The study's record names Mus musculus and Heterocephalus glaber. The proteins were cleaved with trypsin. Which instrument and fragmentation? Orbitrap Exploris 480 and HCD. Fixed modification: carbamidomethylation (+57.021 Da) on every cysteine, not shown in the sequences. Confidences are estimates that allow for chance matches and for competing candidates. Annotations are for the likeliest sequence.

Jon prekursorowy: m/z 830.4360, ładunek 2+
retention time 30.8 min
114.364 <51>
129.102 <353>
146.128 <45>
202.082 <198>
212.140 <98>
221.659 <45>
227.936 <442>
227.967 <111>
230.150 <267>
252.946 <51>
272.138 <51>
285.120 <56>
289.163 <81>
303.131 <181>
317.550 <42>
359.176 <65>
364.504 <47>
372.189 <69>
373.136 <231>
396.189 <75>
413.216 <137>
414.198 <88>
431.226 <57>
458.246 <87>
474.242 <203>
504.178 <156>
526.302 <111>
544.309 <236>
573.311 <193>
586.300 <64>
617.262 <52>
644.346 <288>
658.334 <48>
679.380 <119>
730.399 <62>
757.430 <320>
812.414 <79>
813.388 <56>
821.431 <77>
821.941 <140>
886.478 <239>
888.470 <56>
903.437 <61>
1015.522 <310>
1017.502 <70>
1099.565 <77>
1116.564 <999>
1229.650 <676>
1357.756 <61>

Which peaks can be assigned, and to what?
[(289.163, "y2"), (474.242, "y4"), (573.311, "y5"), (644.346, "y6"), (757.430, "y7"), (886.478, "y8"), (1015.522, "y9"), (1116.564, "y10"), (1229.650, "y11"), (1357.756, "y12"), (679.380, "y12++"), (202.082, "b2"), (303.131, "b3"), (431.226, "b4"), (544.309, "b5"), (903.437, "b8"), (272.138, "y2-NH3"), (285.120, "b3-H2O"), (413.216, "b4-H2O"), (414.198, "b4-NH3"), (526.302, "b5-H2O"), (821.431, "precursor-H2O++"), (212.140, "internal-TK-H2O"), (230.150, "internal-TK")]

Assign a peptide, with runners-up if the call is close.
SNTKLTEELAVANNR
Posterior probability: 0.99
Could also be: none

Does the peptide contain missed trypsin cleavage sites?
1 missed, following K4.

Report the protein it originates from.
Protein RUFY3 (Rufy3, Q9D394, Mus musculus), residues 291 to 305 (shared; other genes: 1).